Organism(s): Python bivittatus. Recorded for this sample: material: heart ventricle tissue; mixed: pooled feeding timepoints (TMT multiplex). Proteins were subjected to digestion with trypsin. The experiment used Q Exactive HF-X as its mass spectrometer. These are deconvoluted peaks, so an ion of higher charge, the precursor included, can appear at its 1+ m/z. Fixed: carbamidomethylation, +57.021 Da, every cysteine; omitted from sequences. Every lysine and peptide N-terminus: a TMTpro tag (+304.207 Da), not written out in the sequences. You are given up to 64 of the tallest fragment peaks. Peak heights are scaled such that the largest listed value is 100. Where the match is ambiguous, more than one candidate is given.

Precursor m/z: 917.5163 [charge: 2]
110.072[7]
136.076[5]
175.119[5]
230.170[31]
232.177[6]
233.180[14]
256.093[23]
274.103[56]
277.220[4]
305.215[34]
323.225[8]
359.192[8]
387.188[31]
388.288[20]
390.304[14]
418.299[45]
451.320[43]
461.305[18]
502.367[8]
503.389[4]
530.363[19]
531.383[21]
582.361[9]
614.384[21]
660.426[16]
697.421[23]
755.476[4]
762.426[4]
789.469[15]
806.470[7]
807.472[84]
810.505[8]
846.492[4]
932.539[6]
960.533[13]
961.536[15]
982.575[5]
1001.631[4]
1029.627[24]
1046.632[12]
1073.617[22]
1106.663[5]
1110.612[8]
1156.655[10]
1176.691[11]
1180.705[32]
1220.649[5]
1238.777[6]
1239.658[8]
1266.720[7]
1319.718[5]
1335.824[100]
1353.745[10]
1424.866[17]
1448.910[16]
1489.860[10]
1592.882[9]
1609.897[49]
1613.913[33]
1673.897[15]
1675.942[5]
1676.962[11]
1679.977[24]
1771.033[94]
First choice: LIEEGNIM(ox)YK
Match confidence: 99%
Molecular formula: C70[13C]14H138N14[15N]4O24S
Monoisotopic mass: 1833.0203 Da
Share of listed intensity explained: 27%
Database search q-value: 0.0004
Matched peaks: Y immonium (136.076) | intact tag (305.215) | a1 (390.304) | b1 (418.299) | y1 (451.320) | a2 (503.389) | b2 (531.383) | y2 (614.384) | b3 (660.426) | y3-CH4SO (697.421) | b4 (789.469) | y4-CH4SO (810.505) | b5 (846.492) | a6 (932.539) | b6 (960.533) | b7 (1073.617) | y7-CH4SO (1110.612) | b8-CH4SO (1156.655) | b8 (1220.649) | y8-CH4SO (1239.658) | b9-CH4SO (1319.718)